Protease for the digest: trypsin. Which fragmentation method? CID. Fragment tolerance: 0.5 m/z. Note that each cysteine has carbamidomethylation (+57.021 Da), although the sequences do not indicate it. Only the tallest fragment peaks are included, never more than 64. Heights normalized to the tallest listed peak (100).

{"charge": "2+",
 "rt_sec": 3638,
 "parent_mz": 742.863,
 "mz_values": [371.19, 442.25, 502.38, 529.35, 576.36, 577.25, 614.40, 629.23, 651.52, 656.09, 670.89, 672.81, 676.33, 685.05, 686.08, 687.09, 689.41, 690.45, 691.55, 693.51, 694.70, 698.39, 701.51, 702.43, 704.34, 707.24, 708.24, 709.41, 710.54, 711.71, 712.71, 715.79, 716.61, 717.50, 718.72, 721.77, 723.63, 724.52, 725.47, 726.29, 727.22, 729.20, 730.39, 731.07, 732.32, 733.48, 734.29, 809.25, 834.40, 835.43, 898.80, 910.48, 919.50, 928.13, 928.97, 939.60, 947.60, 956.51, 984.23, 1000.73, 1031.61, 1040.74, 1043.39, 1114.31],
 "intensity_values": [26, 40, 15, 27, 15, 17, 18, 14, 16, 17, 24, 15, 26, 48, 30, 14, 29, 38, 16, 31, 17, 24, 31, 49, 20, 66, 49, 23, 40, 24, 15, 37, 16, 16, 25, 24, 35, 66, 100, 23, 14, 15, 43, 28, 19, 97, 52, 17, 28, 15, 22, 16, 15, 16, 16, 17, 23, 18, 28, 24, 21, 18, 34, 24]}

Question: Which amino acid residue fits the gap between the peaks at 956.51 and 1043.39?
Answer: Gap 86.88: serine (S), residue mass 87.03.

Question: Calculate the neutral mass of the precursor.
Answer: Mass (neutral) 1483.711 Da, computed as (m/z − 1.00728) × 2.

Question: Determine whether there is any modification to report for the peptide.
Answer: No.

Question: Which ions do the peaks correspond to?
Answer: 733.48 -> y7; 442.25 -> y4; 1043.39 -> b10; 834.40 -> y8; 529.35 -> y5; 371.19 -> y3; 676.33 -> y6; 947.60 -> y9; 956.51 -> b9; 809.25 -> b8; 835.43 -> y8+i

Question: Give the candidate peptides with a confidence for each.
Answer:
1) GGYMEITGFSAPVR 0.99